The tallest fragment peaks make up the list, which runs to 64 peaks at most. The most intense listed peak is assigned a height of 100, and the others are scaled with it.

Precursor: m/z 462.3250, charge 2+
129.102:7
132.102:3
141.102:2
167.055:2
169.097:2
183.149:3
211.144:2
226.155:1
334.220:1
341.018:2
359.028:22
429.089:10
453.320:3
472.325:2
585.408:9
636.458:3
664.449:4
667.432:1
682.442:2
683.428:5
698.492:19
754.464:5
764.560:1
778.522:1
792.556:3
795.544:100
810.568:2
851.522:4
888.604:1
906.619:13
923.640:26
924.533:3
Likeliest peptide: KPLLRALL (85%) or KPIILRAL (15%)
Theoretical neutral mass: 922.6328 Da
Mass error: +2.9 ppm
Intensity explained: 65%
Taxon: Homo sapiens
Measured neutral mass: 922.635 Da
What each peak is (best match): 132.102 -> y1 | 183.149 -> internal-PL-CO | 211.144 -> internal-PL | 226.155 -> b2 | 453.320 -> parent-H2O(2+) | 472.325 -> y4 | 585.408 -> y5 | 664.449 -> internal-PLLRAL | 698.492 -> y6 | 778.522 -> y7-NH3 | 795.544 -> y7 | 923.640 -> parent

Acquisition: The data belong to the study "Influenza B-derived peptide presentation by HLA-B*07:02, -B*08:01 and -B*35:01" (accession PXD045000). The sample is from Homo sapiens. Protease treatment was omitted before the peptides were measured. Data acquired on Q Exactive.